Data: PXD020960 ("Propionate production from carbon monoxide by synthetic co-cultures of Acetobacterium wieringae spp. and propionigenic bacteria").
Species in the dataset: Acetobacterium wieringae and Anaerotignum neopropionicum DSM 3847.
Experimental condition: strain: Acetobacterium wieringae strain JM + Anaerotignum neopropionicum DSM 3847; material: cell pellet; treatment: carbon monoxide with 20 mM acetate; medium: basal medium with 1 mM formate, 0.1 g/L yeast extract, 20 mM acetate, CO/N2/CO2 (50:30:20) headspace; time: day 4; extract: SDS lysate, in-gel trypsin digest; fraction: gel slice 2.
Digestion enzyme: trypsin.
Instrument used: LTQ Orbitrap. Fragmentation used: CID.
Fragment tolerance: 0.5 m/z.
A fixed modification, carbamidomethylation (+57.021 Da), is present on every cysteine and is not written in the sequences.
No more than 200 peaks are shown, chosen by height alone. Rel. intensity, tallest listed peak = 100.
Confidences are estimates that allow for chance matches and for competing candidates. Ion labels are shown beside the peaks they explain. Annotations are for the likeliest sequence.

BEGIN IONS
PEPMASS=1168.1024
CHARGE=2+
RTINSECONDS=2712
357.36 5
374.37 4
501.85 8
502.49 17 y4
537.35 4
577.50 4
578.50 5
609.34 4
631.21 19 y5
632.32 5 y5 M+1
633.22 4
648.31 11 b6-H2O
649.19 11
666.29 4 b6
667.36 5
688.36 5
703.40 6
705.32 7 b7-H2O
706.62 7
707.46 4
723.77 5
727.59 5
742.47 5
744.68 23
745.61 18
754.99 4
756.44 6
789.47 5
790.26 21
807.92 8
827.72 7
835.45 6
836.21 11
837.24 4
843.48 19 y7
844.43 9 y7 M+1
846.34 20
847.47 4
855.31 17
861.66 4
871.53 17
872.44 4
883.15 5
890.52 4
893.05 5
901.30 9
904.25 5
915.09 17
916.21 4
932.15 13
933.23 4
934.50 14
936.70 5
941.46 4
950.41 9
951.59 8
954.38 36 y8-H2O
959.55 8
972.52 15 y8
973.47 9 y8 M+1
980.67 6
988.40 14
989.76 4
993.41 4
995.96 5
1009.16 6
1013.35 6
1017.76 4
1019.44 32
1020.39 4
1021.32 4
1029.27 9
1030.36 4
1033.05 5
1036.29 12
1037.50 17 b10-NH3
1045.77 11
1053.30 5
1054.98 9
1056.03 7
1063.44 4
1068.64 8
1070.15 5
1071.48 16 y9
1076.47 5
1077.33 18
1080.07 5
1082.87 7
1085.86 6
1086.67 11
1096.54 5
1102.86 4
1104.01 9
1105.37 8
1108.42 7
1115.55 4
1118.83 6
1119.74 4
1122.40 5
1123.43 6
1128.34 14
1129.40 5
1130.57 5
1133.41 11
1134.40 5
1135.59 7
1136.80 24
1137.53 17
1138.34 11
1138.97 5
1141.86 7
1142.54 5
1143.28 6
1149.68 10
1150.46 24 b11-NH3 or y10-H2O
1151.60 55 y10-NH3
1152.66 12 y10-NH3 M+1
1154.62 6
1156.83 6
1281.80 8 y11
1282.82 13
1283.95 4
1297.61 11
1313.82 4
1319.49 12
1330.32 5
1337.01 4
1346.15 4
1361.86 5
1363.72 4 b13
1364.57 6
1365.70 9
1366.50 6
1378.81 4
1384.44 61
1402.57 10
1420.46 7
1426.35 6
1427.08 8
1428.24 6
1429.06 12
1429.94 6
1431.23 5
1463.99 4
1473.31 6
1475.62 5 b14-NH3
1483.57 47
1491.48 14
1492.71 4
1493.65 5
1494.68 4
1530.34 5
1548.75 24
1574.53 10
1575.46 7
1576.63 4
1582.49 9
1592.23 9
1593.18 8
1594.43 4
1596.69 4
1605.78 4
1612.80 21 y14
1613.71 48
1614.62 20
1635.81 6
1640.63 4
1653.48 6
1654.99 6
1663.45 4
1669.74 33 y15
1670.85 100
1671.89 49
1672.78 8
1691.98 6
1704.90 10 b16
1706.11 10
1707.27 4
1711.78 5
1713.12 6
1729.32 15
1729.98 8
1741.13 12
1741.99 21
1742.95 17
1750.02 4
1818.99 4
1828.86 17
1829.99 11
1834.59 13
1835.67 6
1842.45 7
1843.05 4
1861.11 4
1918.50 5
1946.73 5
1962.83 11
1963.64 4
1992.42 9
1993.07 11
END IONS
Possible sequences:
1) VFNFSAGPSM(ox)LPVEVLEQAQR (confidence 90%)
PTMs: oxidation on M10 | Monoisotopic mass: 2334.1678 Da | Bonds covered: 8 of 20 | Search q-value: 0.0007 | Protein match: Phosphoserine aminotransferase (serC, A0A136WHW9) | Stretches of unproven order: V1-A6, P8-M10, L11-P12, V15-L16, Q18-R21